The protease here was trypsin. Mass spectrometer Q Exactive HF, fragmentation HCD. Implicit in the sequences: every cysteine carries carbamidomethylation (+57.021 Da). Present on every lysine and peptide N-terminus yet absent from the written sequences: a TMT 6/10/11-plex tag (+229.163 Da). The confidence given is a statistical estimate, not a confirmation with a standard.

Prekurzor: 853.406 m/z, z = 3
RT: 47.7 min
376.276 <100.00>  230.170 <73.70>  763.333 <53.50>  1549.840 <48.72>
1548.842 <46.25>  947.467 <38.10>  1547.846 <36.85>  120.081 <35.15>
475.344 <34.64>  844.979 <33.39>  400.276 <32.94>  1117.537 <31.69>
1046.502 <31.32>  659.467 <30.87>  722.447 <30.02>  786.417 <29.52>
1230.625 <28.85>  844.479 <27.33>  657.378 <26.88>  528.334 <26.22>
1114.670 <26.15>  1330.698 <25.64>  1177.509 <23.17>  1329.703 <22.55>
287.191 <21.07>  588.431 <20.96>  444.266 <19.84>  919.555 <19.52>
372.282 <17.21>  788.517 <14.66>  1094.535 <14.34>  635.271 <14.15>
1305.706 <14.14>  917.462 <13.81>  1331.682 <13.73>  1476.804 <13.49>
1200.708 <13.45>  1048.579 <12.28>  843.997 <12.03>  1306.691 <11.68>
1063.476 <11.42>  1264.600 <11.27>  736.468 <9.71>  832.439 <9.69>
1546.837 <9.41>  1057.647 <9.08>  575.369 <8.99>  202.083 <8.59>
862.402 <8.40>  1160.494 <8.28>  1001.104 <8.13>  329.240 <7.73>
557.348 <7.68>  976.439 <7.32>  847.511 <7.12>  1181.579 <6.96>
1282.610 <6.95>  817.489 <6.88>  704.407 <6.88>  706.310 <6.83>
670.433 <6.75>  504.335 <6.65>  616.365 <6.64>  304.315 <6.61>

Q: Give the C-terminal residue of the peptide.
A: Arginine [R].

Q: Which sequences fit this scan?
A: LWSSEDFSTVNSNVGAGCWGR, high

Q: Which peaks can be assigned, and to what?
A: 120.081 [F immonium]; 230.170 [cleaved tag]; 616.365 [b3]; 635.271 [y5]; 706.310 [y6]; 763.333 [y7]; 832.439 [b5]; 862.402 [y8]; 947.467 [b6]; 976.439 [y9]; 1063.476 [y10]; 1094.535 [b7]; 1160.494 [y11-NH3]; 1177.509 [y11]; 1181.579 [b8]; 1264.600 [b9-H2O]; 1282.610 [b9]
Probably co-isolated: VDIIETSVKPSILEAQK/3 at m/z 853.19, with 376.276 [y1]; 444.266 [b2]; 504.335 [y2]; 557.348 [b3]; 575.369 [y3]; 670.433 [b4]; 1114.670 [y8]